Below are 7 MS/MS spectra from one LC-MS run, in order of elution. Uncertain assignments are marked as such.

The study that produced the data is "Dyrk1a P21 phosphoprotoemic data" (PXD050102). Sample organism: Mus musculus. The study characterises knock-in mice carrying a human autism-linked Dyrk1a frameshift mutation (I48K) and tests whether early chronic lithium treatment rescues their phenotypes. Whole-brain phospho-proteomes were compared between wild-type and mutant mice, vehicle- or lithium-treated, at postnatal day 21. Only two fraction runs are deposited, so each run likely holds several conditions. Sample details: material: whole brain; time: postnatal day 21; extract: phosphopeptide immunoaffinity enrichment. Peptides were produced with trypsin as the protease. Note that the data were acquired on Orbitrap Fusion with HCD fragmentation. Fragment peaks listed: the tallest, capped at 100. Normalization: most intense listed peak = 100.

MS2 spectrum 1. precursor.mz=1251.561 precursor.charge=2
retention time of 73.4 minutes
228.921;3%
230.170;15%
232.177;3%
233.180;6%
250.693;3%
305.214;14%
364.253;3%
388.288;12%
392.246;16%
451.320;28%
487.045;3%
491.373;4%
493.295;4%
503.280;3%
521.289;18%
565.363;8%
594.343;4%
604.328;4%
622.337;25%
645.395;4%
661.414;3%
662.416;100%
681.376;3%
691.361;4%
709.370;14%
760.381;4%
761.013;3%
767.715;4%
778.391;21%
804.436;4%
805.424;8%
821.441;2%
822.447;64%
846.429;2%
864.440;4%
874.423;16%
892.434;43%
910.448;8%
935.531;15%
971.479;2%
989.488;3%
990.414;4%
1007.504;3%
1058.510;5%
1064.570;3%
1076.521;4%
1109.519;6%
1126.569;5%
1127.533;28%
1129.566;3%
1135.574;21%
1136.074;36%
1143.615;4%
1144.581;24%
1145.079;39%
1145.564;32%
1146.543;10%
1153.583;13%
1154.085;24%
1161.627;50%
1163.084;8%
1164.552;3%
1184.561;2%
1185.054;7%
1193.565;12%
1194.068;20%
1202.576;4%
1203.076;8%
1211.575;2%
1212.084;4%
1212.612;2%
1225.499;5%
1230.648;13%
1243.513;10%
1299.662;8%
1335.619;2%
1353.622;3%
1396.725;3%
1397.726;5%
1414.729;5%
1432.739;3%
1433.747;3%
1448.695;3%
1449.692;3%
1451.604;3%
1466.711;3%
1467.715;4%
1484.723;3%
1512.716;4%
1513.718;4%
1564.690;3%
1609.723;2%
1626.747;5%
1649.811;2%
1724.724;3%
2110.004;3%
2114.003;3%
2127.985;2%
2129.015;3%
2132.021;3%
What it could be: {"(tmtpro)-SETSS(ph)NPSS(ph)PEIC(cam)PNK(tmtpro)": "confident, 98%"}
Peak assignments: 451.320 -> y1; 565.363 -> y2; 662.416 -> y3; 822.447 -> y4; 935.531 -> y5; 1064.570 -> y6; 1161.627 -> y7; 1512.716 -> y10; 1626.747 -> y11; 392.246 -> b1; 521.289 -> b2; 622.337 -> b3; 709.370 -> b4; 990.414 -> b6; 645.395 -> y3-17; 804.436 -> y4-18; 805.424 -> y4-17; 1143.615 -> y7-18; 1230.648 -> y8-98; 1414.729 -> y10-98; 1609.723 -> y11-17; 503.280 -> b2-18; 604.328 -> b3-18; 691.361 -> b4-18; 778.391 -> b5-98; 892.434 -> b6-98; 989.488 -> b7-98; 1076.521 -> b8-98; 1243.513 -> b9-98; 364.253 -> a1; 493.295 -> a2; 594.343 -> a3; 681.376 -> a4; 1202.576 -> prec-98^2; 305.214 -> tag ion; 1203.076 -> prec-98^2 isotope; 1513.718 -> y10 isotope

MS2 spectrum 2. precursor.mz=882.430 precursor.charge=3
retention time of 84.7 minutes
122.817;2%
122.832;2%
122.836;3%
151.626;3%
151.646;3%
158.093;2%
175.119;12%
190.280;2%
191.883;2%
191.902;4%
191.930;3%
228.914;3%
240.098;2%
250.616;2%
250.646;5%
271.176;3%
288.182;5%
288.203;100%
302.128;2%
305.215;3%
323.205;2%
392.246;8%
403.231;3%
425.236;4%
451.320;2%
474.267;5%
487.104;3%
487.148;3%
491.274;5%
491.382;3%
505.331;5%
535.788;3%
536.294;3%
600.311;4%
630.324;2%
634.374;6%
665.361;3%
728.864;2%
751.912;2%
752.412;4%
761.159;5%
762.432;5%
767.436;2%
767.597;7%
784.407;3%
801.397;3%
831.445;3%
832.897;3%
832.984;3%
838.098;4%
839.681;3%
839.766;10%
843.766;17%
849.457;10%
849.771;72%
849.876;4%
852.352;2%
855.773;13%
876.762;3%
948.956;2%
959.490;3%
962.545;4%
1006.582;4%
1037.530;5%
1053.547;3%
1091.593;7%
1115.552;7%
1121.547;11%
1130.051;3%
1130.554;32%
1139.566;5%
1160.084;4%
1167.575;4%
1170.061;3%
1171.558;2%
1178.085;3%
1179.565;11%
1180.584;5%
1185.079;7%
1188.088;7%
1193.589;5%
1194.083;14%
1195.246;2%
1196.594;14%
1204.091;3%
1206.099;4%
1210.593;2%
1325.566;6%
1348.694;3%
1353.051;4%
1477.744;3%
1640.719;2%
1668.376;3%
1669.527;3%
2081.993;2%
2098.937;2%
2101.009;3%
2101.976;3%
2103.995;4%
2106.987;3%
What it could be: {"(tmtpro)-SIEQSIEQEEGLNRSS(ph)ADLR": "tentative, 55%", "(tmtpro)-SIEQSIEQEEGLNRS(ph)SADLR": "tentative, 40%"}
Localization is not certain.
Peak assignments (first sequence): 175.119 -> y1; 288.203 -> y2; 403.231 -> y3; 474.267 -> y4; 392.246 -> b1; 505.331 -> b2; 634.374 -> b3; 762.432 -> b4; 849.457 -> b5; 962.545 -> b6; 1091.593 -> b7; 1348.694 -> b9; 1477.744 -> b10; 959.490 -> b14^2; 158.093 -> y1-17; 271.176 -> y2-17; 630.324 -> y6-98; 535.788 -> y10-98^2; 600.311 -> y11-98^2; 728.864 -> y13-98^2; 831.445 -> b5-18; 1037.530 -> b16-98^2; 1130.554 -> b18-98^2; 849.771 -> prec-98^3; 876.762 -> prec-17^3; 305.215 -> tag ion; 536.294 -> y10-98^2 isotope

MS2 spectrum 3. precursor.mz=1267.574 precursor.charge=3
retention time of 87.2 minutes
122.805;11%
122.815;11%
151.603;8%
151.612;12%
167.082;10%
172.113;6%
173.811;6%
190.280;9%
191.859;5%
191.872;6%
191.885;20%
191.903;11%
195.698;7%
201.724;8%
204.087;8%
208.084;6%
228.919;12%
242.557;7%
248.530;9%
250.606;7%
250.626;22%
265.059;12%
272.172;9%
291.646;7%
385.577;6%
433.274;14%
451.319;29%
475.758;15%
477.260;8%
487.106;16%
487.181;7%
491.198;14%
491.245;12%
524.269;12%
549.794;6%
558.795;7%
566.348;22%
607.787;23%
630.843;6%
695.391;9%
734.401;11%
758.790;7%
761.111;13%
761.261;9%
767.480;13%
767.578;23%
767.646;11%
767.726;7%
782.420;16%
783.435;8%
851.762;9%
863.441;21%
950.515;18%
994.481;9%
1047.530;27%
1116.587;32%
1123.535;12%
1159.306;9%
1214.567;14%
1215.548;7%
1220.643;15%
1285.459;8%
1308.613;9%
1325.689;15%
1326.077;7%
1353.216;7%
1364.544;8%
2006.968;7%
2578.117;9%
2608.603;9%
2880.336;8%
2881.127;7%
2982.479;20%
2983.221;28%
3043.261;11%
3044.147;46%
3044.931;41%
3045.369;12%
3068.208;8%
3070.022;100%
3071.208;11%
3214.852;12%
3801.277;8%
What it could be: {"(tmtpro)-QTAEEMEGQSQEADGVNTT(ph)PVPS(ph)PASEDK(tmtpro)": "tentative, 60%", "(tmtpro)-QTAEEMEGQS(ph)QEADGVNTTPVPS(ph)PASEDK(tmtpro)": "doubtful, 15%", "(tmtpro)-QTAEEMEGQSQEADGVNT(ph)TPVPS(ph)PASEDK(tmtpro)": "doubtful, 15%"}
Localization is not certain.
Peak assignments (first sequence): 451.319 -> y1; 566.348 -> y2; 695.391 -> y3; 782.420 -> y4; 950.515 -> y6; 475.758 -> y6^2; 1214.567 -> y8; 607.787 -> y8^2; 433.274 -> b1; 734.401 -> b4; 863.441 -> b5; 994.481 -> b6; 1123.535 -> b7; 1308.613 -> b9; 1116.587 -> y8-98; 558.795 -> y8-98^2

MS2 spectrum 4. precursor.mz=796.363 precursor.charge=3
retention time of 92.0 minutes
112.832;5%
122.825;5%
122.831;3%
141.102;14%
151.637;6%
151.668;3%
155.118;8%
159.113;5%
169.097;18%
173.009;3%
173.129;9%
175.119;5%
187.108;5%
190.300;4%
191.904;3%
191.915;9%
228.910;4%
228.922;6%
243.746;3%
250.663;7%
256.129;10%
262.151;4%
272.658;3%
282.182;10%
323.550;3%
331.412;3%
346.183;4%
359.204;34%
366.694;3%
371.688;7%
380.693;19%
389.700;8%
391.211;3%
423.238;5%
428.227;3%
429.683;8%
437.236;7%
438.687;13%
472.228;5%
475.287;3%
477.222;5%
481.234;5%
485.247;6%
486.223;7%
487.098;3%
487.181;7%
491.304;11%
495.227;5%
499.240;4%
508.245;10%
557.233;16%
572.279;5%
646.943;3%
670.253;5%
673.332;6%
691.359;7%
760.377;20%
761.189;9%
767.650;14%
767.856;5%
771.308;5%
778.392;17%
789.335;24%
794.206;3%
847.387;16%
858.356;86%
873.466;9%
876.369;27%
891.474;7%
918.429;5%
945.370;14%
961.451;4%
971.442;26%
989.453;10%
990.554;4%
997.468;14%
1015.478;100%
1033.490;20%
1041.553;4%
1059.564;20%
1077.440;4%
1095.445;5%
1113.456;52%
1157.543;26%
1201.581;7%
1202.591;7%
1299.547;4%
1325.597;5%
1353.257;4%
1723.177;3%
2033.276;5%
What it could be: {"(tmtpro)-TS(ph)SESIVSVPASSTSGS(ph)PSR": "tentative, 45%", "(tmtpro)-T(ph)SSESIVSVPASSTSGS(ph)PSR": "doubtful, 35%", "(tmtpro)-TSS(ph)ESIVSVPASSTSGS(ph)PSR": "doubtful, 15%"}
Localization is not certain.
Peak assignments (first sequence): 175.119 -> y1; 262.151 -> y2; 359.204 -> y3; 670.253 -> y6; 771.308 -> y7; 945.370 -> y9; 1113.456 -> y11; 557.233 -> y11^2; 789.335 -> b4; 876.369 -> b5; 989.453 -> b6; 428.227 -> y4-98; 485.247 -> y5-98; 572.279 -> y6-98; 673.332 -> y7-98; 847.387 -> y9-98; 918.429 -> y10-98; 1015.478 -> y11-98; 1095.445 -> y11-18; 508.245 -> y11-98^2; 1201.581 -> y13-98; 475.287 -> b2-98; 691.359 -> b4-98; 778.392 -> b5-98; 858.356 -> b5-18; 891.474 -> b6-98; 971.442 -> b6-18; 1157.543 -> b8-18; 961.451 -> a6; 141.102 -> PA-28 internal; 159.113 -> VS-28 internal; 169.097 -> PA internal; 187.108 -> VS internal; 256.129 -> PAS internal; 1202.591 -> y13-98 isotope

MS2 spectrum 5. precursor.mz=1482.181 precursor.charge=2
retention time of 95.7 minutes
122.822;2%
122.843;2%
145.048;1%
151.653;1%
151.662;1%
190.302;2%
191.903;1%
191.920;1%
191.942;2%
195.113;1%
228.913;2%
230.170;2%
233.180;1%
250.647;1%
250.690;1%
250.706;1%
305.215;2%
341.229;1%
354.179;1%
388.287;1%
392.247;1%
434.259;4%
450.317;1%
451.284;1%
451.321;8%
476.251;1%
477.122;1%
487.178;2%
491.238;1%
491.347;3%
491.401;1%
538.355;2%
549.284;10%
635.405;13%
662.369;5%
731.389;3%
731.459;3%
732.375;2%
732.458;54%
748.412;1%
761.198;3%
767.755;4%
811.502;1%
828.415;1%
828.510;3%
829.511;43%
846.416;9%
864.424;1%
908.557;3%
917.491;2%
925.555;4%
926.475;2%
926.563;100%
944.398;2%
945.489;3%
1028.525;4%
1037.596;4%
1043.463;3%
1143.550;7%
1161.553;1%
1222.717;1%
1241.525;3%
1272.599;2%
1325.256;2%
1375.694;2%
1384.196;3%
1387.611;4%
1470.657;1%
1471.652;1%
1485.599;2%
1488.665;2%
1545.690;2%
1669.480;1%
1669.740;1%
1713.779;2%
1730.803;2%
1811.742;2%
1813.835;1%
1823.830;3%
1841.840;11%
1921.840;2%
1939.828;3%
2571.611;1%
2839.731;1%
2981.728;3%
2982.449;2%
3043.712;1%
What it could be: {"(tmtpro)-EDLS(ph)DVT(ph)DEDTGPAQPPPPSK(tmtpro)": "tentative, 55%", "(tmtpro)-EDLS(ph)DVTDEDT(ph)GPAQPPPPSK(tmtpro)": "tentative, 45%"}
Localization is not certain.
Peak assignments (first sequence): 451.321 -> y1; 538.355 -> y2; 635.405 -> y3; 732.458 -> y4; 829.511 -> y5; 926.563 -> y6; 1222.717 -> y9; 748.412 -> y12^2; 434.259 -> b1; 549.284 -> b2; 662.369 -> b3; 944.398 -> b5; 1043.463 -> b6; 811.502 -> y5-18; 908.557 -> y6-18; 1037.596 -> y7-17; 731.389 -> b4-98; 846.416 -> b5-98; 945.489 -> b6-98; 1241.525 -> b8-98; 1485.599 -> b10-98; 1811.742 -> b14-98; 1939.828 -> b15-98; 195.113 -> PP internal; 354.179 -> GPAQ internal; 476.251 -> PPPPS internal; 305.215 -> tag ion

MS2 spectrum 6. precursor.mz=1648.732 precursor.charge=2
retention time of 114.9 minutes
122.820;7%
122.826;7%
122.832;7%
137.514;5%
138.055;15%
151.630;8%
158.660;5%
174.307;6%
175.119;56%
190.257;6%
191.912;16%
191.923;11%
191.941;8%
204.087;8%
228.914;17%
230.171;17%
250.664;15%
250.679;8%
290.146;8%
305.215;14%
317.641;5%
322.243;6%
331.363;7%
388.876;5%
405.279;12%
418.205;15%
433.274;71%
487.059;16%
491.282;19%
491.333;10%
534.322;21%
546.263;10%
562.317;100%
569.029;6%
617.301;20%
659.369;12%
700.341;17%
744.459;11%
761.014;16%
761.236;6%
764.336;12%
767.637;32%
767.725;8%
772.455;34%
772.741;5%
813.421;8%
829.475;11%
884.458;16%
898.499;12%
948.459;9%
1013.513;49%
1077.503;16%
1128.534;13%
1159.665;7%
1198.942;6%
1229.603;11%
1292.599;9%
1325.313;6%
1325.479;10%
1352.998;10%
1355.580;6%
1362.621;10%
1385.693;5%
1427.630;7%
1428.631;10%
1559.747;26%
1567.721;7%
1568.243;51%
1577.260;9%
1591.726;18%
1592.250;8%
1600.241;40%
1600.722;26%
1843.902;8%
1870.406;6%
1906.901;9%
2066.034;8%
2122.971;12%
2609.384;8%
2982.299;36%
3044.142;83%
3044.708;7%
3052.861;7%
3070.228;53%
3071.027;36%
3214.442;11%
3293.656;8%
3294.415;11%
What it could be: {"(tmtpro)-QEPLGS(ph)DSEGVNC(cam)LAYDEAIM(ox)AQQDR": "fairly confident, 90%", "(tmtpro)-QEPLGSDS(ph)EGVNC(cam)LAYDEAIM(ox)AQQDR": "doubtful, 10%"}
Localization is not certain.
Peak assignments (first sequence): 175.119 -> y1; 290.146 -> y2; 418.205 -> y3; 546.263 -> y4; 617.301 -> y5; 764.336 -> y6; 948.459 -> y8; 1077.503 -> y9; 1355.580 -> y11; 433.274 -> b1; 562.317 -> b2; 659.369 -> b3; 772.455 -> b4; 829.475 -> b5; 700.341 -> y6-64; 813.421 -> y7-64; 884.458 -> y8-64; 1128.534 -> y10-64; 898.499 -> b6-98; 1229.603 -> b9-98; 1385.693 -> b11-98; 405.279 -> a1; 534.322 -> a2; 744.459 -> a4; 305.215 -> tag ion

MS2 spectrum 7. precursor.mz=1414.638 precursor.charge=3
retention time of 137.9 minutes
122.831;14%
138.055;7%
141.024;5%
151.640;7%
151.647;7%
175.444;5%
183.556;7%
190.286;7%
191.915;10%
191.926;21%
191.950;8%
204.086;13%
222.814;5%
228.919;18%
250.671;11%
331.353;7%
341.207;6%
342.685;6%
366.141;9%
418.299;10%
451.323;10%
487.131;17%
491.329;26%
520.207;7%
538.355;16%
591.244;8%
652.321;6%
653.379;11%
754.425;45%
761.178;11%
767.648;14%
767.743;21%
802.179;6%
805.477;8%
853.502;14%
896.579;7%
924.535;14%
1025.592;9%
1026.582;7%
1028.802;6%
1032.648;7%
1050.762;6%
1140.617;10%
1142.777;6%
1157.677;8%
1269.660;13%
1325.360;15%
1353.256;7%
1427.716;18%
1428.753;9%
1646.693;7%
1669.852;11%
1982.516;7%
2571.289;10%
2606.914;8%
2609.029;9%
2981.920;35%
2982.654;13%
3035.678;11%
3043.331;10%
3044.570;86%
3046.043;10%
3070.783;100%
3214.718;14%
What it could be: {"(tmtpro)-LSQTAS(ph)EDS(ph)DVFGEADAIQNNGTSAEDTAVTDSK(tmtpro)": "tentative, 60%", "(tmtpro)-LSQTAS(ph)EDSDVFGEADAIQNNGT(ph)SAEDTAVTDSK(tmtpro)": "doubtful, 10%", "(tmtpro)-LSQTASEDS(ph)DVFGEADAIQNNGT(ph)SAEDTAVTDSK(tmtpro)": "doubtful, 5%"}
Localization is not certain.
Peak assignments (first sequence): 451.323 -> y1; 538.355 -> y2; 653.379 -> y3; 754.425 -> y4; 853.502 -> y5; 924.535 -> y6; 1025.592 -> y7; 1140.617 -> y8; 1269.660 -> y9; 1427.716 -> y11; 418.299 -> b1; 805.477 -> b5